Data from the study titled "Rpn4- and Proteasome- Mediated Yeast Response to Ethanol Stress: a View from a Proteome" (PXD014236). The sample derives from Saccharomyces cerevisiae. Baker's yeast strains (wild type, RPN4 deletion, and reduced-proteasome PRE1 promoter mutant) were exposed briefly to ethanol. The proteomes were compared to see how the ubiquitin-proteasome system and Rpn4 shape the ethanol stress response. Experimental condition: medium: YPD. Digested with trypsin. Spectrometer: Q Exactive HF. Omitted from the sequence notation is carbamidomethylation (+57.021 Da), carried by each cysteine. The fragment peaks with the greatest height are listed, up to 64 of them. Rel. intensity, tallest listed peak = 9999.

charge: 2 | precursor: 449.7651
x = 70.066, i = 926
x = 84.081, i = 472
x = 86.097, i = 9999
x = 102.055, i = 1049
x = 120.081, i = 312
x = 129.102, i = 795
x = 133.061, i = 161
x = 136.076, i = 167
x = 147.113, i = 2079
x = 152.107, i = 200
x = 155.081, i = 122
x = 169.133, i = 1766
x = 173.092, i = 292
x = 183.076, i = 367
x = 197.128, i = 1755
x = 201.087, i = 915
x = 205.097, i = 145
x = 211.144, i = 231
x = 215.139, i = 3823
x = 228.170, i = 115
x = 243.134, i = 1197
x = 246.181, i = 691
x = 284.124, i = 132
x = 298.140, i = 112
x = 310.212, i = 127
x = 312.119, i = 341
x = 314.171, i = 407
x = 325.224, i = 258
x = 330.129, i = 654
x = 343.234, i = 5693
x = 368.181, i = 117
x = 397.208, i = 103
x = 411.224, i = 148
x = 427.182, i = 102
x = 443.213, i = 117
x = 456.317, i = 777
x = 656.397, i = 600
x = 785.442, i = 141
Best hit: LEAEIPVK 99%
Mods: none; Monoisotopic mass: 897.5171 Da; Share of listed intensity explained: 96%; Cleavages seen: 7 of 7; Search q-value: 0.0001; Protein match: Glycerol-1-phosphate phosphohydrolase 2 (GPP2, P40106); Residues: 78-85; Protein's organism: Saccharomyces cerevisiae; Order not fixed by the main ion series: none
Labelled peaks:
| m/z | ion |
|---|---|
| 147.11 | y1 |
| 246.18 | y2 |
| 343.23 | y3 |
| 456.32 | y4 |
| 656.40 | y6 |
| 785.44 | y7 |
| 243.13 | b2 |
| 314.17 | b3 |
| 443.21 | b4 |
| 129.10 | y1-H2O |
| 228.17 | y2-H2O |
| 325.22 | y3-H2O |
| 215.14 | a2 |
| 169.13 | PV-CO internal |
| 173.09 | EA-CO internal |
| 183.08 | EA-H2O internal |
| 197.13 | PV internal |
| 201.09 | EA internal |
| 211.14 | IP internal |
| 310.21 | IPV internal |
| 312.12 | EAE-H2O internal |
| 330.13 | EAE internal |
| 411.22 | AEIP internal |
| 70.07 | Imm-P |
| 84.08 | Imm-K-NH3 |
| 86.10 | Imm-L/I |
| 102.06 | Imm-E |